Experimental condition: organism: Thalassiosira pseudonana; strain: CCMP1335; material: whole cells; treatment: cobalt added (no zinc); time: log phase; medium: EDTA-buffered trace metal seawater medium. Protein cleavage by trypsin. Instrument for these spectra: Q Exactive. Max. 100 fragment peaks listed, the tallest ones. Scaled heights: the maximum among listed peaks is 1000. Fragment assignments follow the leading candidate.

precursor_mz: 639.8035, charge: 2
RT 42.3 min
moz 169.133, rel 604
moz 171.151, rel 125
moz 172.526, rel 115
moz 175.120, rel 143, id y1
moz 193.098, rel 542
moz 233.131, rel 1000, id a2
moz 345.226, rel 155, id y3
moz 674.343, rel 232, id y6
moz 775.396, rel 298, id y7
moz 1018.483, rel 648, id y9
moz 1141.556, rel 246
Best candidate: M[Oxidation]IDQTEAELGR
Match confidence: 99%
PTMs: oxidation on M1 | Mass error: +0.2 ppm | Share of listed intensity explained: 60% | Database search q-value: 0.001 | Residues the ladder does not order: M1-I2, D3-Q4, E6-E8, L9-G10